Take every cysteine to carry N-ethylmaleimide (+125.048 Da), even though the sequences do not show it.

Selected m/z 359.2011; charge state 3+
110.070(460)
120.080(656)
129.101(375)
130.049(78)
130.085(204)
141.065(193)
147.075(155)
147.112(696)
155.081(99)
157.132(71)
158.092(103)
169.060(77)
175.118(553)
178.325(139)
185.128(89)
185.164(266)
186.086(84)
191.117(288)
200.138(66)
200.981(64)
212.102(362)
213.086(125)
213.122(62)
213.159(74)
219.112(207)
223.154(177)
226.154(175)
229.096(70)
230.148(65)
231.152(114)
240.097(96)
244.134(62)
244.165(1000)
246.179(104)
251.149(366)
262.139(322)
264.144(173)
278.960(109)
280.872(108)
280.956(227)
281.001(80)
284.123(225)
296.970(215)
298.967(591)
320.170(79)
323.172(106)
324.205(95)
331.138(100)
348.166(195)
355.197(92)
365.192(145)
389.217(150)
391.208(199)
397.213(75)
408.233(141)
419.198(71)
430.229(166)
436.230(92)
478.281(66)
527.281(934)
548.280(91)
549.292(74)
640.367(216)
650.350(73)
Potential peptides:
  ANLHIPGEPK - 99%
Calculated mass: 1074.5822 Da | Bond coverage: 7 of 9 | Neutral mass: 1074.581 Da | Order not shown by the fragments: A1-N2, G7-E8
Marked peaks:
- immonium H, 110.070
- y1-H2O+, 129.101
- y1-NH3+, 130.085
- y1+, 147.112
- a2+, 158.092
- b2-NH3+, 169.060
- b2+, 186.086
- y2-H2O+, 226.154
- y2+, 244.165
- y5++, 264.144
- int(PGE), 284.123
- y3-H2O+, 355.197
- int(NLH), 365.192
- y7++, 389.217
- a4+, 408.233
- b4-NH3+, 419.198
- y4+, 430.229
- b4+, 436.230
- y5+, 527.281
- y6+, 640.367

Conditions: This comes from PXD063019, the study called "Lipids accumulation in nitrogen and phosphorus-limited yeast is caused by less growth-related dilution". The study's record names Yarrowia lipolytica and Rhodotorula toruloides. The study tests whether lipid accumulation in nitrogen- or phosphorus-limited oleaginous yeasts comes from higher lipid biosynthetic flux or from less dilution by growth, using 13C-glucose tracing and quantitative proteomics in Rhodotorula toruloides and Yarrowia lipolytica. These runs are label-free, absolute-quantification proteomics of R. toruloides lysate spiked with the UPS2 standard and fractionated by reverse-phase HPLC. Recorded for this sample: strain: IFO0880; material: cells; method: label-free data-dependent acquisition, Orbitrap Fusion Lumos. Digestion: trypsin. The peptide ions were fragmented by HCD.